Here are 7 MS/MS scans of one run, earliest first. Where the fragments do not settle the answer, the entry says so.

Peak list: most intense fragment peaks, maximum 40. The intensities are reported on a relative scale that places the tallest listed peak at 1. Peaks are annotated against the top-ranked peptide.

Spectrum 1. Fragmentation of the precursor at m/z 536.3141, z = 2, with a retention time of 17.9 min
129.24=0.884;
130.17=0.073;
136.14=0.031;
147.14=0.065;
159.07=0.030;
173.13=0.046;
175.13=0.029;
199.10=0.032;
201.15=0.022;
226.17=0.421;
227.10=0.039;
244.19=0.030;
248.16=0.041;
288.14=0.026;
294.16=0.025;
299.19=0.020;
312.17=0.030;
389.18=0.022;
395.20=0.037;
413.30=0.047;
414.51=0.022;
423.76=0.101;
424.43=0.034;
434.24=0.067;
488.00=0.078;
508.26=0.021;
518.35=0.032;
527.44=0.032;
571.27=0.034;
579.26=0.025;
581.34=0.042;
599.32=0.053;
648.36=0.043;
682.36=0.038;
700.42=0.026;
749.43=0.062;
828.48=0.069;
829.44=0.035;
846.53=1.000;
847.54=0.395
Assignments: 129.24 = y1-H2O | 147.14 = y1 | 159.07 = immonium W | 226.17 = b2 | 248.16 = y2 | 423.76 = y7²⁺ | 434.24 = y3 | 518.35 = y4-NH3 | 527.44 = prec-H2O²⁺ | 648.36 = y5 | 749.43 = y6 | 828.48 = y7-H2O | 846.53 = y7 | 847.54 = y7 iso1
Possible identities:
1. PKPTITWTK - almost certain

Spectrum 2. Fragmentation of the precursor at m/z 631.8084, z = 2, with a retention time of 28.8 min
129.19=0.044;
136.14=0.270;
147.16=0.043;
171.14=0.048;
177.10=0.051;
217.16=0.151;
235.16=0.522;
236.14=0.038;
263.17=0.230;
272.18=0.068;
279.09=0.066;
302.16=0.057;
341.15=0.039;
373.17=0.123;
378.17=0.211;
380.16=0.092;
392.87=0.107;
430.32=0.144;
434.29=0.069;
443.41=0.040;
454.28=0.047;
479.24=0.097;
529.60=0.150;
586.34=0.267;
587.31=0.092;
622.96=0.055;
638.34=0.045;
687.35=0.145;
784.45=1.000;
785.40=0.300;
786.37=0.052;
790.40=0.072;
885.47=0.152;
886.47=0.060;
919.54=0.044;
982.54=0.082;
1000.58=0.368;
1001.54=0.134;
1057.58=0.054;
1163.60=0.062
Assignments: 129.19 = y1-H2O | 136.14 = immonium Y | 147.16 = y1 | 235.16 = a2 | 263.17 = b2 | 378.17 = b3 | 392.87 = y8²⁺ | 430.32 = y4 | 434.29 = y9-H2O²⁺ | 443.41 = y9²⁺ | 479.24 = b4 | 622.96 = prec-H2O²⁺ | 687.35 = y7 | 784.45 = y8 | 785.40 = y8 iso1 | 885.47 = y9 | 886.47 = y9 iso1 | 982.54 = y10-H2O | 1000.58 = y10 | 1001.54 = y10 iso1 | 1163.60 = y11
Possible identities:
1. VYDTPGPCPSVK - almost certain

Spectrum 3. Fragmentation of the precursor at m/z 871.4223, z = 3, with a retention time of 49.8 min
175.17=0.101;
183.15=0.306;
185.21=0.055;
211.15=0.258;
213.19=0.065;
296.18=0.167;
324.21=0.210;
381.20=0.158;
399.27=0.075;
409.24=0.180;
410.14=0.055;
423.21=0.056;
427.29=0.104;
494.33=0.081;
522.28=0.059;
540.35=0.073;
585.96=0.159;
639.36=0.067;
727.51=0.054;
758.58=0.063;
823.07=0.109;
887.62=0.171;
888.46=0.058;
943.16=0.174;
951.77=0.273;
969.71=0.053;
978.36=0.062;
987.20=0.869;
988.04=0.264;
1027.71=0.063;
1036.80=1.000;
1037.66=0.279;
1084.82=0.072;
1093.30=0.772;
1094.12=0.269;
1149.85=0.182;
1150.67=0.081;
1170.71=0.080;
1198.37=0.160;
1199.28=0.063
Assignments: 175.17 = y1 | 296.18 = b3-H2O | 399.27 = a4 | 409.24 = b4-H2O | 410.14 = b4-H2O iso1 | 427.29 = b4 | 522.28 = b5-H2O | 540.35 = b5 | 585.96 = y10²⁺ | 727.51 = y6 | 758.58 = y13²⁺ | 823.07 = y14²⁺ | 887.62 = y15²⁺ | 943.16 = b17²⁺ | 951.77 = y16²⁺ | 969.71 = b18-H2O²⁺ | 987.20 = y17²⁺ | 1036.80 = y18²⁺ | 1093.30 = y19²⁺ | 1149.85 = y20²⁺ | 1170.71 = y10 | 1198.37 = y21²⁺
Possible identities:
1. ESPIIVAQEETEDANEEAPLRDR as its M+1 isotope - highly likely

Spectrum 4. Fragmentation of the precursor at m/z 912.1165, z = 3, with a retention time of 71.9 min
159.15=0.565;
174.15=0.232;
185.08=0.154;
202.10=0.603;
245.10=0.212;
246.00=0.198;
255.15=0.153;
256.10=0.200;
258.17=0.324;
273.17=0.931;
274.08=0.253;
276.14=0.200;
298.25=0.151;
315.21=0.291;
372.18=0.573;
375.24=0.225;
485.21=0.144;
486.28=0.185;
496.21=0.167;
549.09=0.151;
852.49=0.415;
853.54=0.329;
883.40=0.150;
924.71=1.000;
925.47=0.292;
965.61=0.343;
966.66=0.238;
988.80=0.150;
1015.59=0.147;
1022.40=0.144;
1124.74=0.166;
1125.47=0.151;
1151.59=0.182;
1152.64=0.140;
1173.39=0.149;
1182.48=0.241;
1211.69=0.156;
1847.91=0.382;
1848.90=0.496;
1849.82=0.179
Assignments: 159.15 = immonium W | 174.15 = a2 | 185.08 = b2-NH3 | 202.10 = b2 | 245.10 = a3 | 255.15 = b3-H2O | 256.10 = b3-NH3 | 258.17 = y2-H2O | 273.17 = b3 | 276.14 = y2 | 372.18 = b4 | 375.24 = y3 | 485.21 = b5 | 924.71 = y17²⁺ | 965.61 = b9-H2O | 988.80 = y18²⁺ | 1125.47 = y20²⁺ | 1151.59 = b11 | 1152.64 = y9 | 1182.48 = y21²⁺ | 1848.90 = y17 | 1849.82 = y17 iso1
Possible identities:
1. NSAVISWKPPADDGGSWITN[+0.9840]YVVEK - about even

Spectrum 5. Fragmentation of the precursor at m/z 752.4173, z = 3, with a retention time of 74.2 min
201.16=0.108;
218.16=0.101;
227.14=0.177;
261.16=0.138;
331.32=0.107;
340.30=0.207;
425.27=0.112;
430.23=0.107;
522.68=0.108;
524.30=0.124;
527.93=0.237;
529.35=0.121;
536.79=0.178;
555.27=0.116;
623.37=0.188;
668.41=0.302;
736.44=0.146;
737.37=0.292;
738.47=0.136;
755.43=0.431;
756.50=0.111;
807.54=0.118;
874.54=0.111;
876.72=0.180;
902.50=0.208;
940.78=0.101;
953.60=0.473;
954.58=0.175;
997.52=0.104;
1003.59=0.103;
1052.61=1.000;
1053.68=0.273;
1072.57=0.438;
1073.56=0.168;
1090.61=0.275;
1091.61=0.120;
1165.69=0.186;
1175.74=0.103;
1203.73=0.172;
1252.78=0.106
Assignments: 201.16 = y2-NH3 | 218.16 = y2 | 331.32 = y3 | 430.23 = y4 | 529.35 = y5 | 536.79 = b10-H2O²⁺ | 555.27 = b5 | 668.41 = b6 | 737.37 = b7-H2O | 755.43 = b7 or y7 | 874.54 = a8 | 902.50 = b8 | 953.60 = y9 | 954.58 = y9 iso1 | 1003.59 = b9 | 1052.61 = y10 | 1053.68 = y10 iso1 | 1072.57 = b10-H2O | 1073.56 = b10-H2O iso1 | 1090.61 = b10 | 1091.61 = b10 iso1 | 1165.69 = y11 | 1203.73 = b11 | 1252.78 = y12
Possible identities:
1. TRPEALSFTSIVD[-18.0106]TPEVVLAK - about even
2. TRPEALSFTSIVDTPE[-18.0106]VVLAK - less likely
3. TRPEALSFTSIVDT[-18.0106]PEVVLAK - less likely
The site of the modification is ambiguous.

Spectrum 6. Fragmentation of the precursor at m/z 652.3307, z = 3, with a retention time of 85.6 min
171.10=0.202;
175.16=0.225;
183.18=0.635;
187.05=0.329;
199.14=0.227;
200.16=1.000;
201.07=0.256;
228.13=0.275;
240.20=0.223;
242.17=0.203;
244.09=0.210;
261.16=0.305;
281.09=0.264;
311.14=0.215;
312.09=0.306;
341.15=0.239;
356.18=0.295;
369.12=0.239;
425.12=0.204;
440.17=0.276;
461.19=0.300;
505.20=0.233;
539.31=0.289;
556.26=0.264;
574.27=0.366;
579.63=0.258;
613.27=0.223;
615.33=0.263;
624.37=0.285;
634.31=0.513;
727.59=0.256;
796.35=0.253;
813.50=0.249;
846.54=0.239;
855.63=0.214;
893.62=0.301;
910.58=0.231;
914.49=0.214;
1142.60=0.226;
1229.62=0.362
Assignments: 200.16 = a2 | 228.13 = b2 | 244.09 = y3-NH3 | 261.16 = y3 | 356.18 = b3 | 461.19 = y5 | 556.26 = y6-H2O | 574.27 = y6 | 613.27 = b5 | 615.33 = y12²⁺ | 727.59 = y14-H2O²⁺ | 796.35 = b7-NH3 or y8-NH3 | 813.50 = y8 or b7 | 855.63 = y16-H2O²⁺ | 914.49 = y9 | 1142.60 = y11 or b10 | 1229.62 = y12
Possible identities:
1. NLQQEISDLTE[-18.0106]QIAEGGK - more likely than not
2. NLQQEISDLT[-18.0106]EQIAEGGK - less likely
3. NLQQEISD[-18.0106]LTEQIAEGGK - less likely
The site of the modification is ambiguous.

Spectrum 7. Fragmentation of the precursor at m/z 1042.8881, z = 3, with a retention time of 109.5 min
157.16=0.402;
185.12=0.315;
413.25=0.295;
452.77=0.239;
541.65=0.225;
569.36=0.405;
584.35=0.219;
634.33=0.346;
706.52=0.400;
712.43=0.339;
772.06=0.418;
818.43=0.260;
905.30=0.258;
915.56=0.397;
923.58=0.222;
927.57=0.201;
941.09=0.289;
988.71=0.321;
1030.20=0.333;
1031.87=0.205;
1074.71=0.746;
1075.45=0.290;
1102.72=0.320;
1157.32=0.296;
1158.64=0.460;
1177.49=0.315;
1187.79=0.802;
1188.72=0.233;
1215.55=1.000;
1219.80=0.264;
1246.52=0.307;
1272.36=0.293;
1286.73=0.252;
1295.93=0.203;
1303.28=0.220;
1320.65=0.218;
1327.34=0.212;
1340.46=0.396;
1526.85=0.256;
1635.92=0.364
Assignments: none
Possible identities: no reliable match

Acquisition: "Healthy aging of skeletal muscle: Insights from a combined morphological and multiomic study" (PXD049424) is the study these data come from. Sample origin: Homo sapiens. Sample conditions: material: skeletal muscle biopsy; clinical group: healthy (no neuromuscular disorder); extract: whole tissue protein lysate, tryptic digest. Proteins were subjected to digestion with trypsin. The instrument in this experiment was Orbitrap Fusion Lumos; ions were fragmented by HCD. The fragment scans are low resolution (about ±0.5 m/z).